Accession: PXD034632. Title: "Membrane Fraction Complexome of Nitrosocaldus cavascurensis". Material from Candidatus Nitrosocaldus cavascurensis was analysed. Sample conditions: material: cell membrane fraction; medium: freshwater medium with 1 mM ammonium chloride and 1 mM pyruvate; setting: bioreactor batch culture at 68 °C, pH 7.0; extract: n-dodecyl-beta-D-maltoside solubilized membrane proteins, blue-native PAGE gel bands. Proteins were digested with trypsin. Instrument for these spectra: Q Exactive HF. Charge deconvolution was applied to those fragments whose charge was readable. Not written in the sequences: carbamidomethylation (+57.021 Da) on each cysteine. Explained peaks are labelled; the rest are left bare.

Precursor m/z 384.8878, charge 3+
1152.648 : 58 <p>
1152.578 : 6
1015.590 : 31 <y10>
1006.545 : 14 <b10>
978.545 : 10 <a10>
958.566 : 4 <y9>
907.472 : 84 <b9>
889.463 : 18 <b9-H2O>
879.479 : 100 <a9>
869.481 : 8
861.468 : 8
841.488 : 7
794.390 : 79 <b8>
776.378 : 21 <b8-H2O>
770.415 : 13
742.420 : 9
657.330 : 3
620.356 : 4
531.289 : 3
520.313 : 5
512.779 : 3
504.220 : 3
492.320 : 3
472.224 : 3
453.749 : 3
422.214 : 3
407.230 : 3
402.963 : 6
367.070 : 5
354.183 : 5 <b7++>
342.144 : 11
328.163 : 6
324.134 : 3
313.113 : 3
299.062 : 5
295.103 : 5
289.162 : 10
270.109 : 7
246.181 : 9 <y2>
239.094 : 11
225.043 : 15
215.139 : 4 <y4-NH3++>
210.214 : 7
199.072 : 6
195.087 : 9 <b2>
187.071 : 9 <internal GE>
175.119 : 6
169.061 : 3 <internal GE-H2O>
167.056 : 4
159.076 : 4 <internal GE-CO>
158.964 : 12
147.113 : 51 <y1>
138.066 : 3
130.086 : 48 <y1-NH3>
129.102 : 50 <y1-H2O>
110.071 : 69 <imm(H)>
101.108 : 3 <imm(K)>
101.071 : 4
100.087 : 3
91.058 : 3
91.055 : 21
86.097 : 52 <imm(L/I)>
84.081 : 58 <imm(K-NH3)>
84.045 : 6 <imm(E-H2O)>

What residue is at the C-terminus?
The residue is lysine (K).

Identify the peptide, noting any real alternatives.
HGLGRGESIVK
Est. probability: 99%

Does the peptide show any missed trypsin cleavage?
The count is 1, after R5.

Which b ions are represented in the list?
b2, b7, b8, b9 and b10.